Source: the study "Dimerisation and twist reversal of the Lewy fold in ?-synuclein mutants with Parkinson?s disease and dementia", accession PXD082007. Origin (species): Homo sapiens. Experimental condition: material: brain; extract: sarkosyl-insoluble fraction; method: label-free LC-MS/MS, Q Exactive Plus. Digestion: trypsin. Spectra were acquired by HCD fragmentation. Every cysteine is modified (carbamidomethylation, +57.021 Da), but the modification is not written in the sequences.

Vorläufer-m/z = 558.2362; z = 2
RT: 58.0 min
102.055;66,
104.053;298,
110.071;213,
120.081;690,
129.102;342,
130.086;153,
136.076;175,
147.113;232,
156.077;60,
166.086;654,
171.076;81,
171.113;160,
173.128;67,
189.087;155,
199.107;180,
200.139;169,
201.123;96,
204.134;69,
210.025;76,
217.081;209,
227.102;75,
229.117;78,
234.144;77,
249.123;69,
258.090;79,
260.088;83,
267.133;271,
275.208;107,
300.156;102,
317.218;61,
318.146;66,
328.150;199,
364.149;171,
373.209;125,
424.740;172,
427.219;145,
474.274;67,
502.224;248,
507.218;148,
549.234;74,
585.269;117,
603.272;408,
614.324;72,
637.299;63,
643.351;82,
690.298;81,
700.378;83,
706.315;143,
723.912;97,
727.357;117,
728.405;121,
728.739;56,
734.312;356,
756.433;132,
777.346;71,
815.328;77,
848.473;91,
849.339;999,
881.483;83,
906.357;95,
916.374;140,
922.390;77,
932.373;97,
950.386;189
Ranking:
#1 RETDTMDTF (almost certain)
Calculated mass: 1114.4601 Da | Precursor error: -2.0 ppm | Explained intensity: 50% | Bonds covered: 5 of 8 | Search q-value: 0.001 | Species: Homo sapiens | Observed mass: 1114.458 Da | Termini: one end was not made by the enzyme | Order not shown by the fragments: R1-D4
Annotation: y1 = 166.086; y2 = 267.133; b4 = 502.224; b5 = 603.272; b6 = 734.312; b7 = 849.339; b8 = 950.386; y2-H2O = 249.123; y3-H2O = 364.149; b8-H2O = 932.373; a6 = 706.315; a8 = 922.390; parent-H2O 2+ = 549.234; int TD-CO = 189.087; int TD = 217.081; imm(E) = 102.055; imm(M) = 104.053; imm(F) = 120.081